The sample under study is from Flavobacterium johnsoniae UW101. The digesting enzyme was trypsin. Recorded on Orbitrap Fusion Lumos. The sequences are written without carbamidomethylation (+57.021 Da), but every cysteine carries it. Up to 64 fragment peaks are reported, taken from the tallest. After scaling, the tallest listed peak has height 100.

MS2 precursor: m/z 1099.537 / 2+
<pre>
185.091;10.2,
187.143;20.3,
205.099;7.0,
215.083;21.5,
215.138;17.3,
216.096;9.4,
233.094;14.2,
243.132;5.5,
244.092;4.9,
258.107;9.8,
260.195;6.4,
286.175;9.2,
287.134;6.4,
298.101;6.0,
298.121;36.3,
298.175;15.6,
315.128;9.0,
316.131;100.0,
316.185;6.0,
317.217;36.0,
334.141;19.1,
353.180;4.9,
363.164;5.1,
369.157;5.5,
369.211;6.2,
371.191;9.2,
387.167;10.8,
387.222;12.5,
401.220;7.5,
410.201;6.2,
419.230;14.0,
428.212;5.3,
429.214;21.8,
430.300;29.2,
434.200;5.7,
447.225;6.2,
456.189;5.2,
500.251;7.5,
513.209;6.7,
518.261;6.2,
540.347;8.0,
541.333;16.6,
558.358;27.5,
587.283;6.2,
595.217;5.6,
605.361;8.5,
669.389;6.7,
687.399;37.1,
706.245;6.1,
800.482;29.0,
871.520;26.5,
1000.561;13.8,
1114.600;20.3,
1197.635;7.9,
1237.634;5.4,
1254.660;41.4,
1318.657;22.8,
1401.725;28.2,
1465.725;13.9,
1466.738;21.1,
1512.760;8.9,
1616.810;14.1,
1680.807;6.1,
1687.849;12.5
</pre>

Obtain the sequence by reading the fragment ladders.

The 2+ precursor at m/z 1099.537 corresponds to a neutral mass of 2197.059 Da.

Take water plus a proton (19.018) as the start and read the y series from the C-terminus:
y2 260.195: +241.177 = maybe K + L/I; order not shown
y3 317.217: +57.022 = G
y4 430.300: +113.083 = L/I
y5 558.358: +128.058 = Q
y6 687.399: +129.041 = E
y7 800.482: +113.083 = L/I
y8 871.520: +71.038 = A
y9 1000.561: +129.041 = E
y10 1114.600: +114.039 = N
y12 1318.657: +204.057 = maybe G + M(+15.99); order not shown
y13 1465.725: +147.068 = F
y15 1680.807: +215.082 = maybe N + T, or Q + S; order not shown
Intact peptide (MH+) less the final y ion: 517.26 = a stretch of undetermined residues

b series read N-terminus first; origin at a proton (1.007):
b2 233.094: +232.087 = maybe M + T; order not shown
b3 334.141: +101.047 = T
b4 447.225: +113.084 = L/I
b5 518.261: +71.036 = A

So far the sequence reads {232.087}TLA{215.082}F{204.057}NEALEQLG{241.177}, with masses in place of the unread parts. L stands for leucine or isoleucine, which have the same mass.

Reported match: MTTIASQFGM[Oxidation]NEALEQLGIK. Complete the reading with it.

Gap 232.087 -> MT (232.088)
Gap 215.082 -> SQ (215.091)
Gap 204.057 -> GM[Oxidation] (204.057)
Gap 241.177 -> IK (241.179)
The whole peptide comes to 2197.076 Da, against 2197.059 measured.

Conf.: firm
Fragment assignments:
m/z 187.143: TI-CO internal
m/z 205.099: a2
m/z 215.083: b2-H2O
m/z 215.138: TI internal
m/z 216.096: SQ internal
m/z 233.094: b2
m/z 243.132: LE internal
m/z 244.092: NE internal
m/z 258.107: EQ internal
m/z 260.195: y2
m/z 286.175: TIA internal
m/z 287.134: ASQ internal
m/z 298.175: TTI-H2O internal
m/z 315.128: NEA internal
m/z 316.131: b3-H2O
m/z 316.185: TTI internal
m/z 317.217: y3
m/z 334.141: b3
m/z 353.180: LEQ-H2O internal
m/z 363.164: SQF internal
m/z 371.191: LEQ internal
m/z 387.222: TTIA internal
m/z 419.230: a4
m/z 428.212: NEAL internal
m/z 429.214: b4-H2O
m/z 430.300: y4
m/z 434.200: ASQF internal
m/z 447.225: b4
m/z 500.251: b5-H2O
m/z 518.261: b5
m/z 541.333: y5-NH3
m/z 558.358: y5
m/z 587.283: b6-H2O
m/z 669.389: y6-H2O
m/z 687.399: y6
m/z 800.482: y7
m/z 871.520: y8
m/z 1000.561: y9
m/z 1114.600: y10
m/z 1197.635: y11-CH4SO
m/z 1254.660: y12-CH4SO
m/z 1318.657: y12
m/z 1401.725: y13-CH4SO
m/z 1465.725: y13
m/z 1466.738: y13 M+1
m/z 1616.810: y15-CH4SO
m/z 1680.807: y15
m/z 1687.849: y16-CH4SO